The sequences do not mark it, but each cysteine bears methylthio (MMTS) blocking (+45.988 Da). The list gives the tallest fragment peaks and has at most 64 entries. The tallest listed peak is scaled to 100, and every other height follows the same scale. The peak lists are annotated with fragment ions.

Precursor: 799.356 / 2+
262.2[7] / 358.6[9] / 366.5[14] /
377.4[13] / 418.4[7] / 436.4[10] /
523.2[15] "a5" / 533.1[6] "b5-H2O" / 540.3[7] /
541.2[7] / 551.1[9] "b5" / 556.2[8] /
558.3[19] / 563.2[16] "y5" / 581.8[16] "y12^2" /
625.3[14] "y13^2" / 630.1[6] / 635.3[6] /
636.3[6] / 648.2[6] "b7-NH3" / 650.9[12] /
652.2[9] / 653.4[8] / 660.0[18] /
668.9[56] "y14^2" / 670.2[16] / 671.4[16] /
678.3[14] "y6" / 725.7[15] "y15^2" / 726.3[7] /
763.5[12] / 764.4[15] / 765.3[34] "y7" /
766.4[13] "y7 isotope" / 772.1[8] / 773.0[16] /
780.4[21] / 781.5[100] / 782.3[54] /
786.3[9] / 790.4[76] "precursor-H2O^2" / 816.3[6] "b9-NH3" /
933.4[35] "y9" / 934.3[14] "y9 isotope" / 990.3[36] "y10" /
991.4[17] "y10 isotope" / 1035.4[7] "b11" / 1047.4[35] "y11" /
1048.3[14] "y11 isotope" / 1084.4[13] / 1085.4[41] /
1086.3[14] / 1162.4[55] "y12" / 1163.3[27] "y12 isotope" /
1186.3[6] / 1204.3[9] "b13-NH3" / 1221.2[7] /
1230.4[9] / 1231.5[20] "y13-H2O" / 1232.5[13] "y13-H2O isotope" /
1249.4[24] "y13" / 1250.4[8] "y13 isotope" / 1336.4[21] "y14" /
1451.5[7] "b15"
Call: FNSSN(deam)GGPASDSVTEK
Posterior probability: 98%
Modified residues: deamidation on N5
Cleavages seen: 11 of 15
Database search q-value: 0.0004
Order not shown by the fragments: P8-A9, S12-E15

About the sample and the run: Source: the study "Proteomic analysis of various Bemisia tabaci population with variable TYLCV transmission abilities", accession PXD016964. The sample originates from Bemisia tabaci. Experimental condition: material: whole adult insects; medium: cotton seedlings. Digestion protease: trypsin. The instrument used was LTQ Orbitrap Velos. Low-resolution MS/MS; allow 0.5 m/z on fragment masses.